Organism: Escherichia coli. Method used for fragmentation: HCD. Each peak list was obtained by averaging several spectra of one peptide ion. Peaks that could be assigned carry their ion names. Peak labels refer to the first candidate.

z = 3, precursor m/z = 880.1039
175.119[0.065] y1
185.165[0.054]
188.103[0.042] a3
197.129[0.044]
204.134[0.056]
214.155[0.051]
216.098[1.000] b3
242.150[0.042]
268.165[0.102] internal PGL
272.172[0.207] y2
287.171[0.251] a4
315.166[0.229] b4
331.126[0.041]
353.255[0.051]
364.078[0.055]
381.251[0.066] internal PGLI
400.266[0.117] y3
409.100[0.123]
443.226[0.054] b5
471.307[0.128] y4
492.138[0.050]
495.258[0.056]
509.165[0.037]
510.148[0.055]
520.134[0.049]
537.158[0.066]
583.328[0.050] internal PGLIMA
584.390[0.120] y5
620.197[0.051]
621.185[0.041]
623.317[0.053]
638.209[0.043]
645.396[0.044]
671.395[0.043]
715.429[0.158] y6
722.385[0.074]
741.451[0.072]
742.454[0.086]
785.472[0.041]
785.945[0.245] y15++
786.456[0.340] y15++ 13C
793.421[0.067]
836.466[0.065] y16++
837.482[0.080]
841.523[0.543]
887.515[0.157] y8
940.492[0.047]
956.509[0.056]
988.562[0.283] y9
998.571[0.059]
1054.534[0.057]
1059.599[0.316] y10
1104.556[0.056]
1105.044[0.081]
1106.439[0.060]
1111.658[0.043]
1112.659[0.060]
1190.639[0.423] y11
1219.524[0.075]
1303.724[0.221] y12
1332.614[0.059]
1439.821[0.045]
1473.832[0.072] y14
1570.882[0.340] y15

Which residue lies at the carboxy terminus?
Arginine (R)

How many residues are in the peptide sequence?
Residues: 25.

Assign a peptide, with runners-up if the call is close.
- SGAVQC[Carbamidomethyl]GFC[Carbamidomethyl]TPGLIMATTAMLAKPR, near certain

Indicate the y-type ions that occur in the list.
y1, y2, y3, y4, y5, y6, y8, y9, y10, y11, y12, y14, y15 and y16.

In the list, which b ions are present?
b3, b4 and b5.

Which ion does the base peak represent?
The peak at m/z 216.098 comes from b3, that is, the first 3 residues (SGA), charge 1+.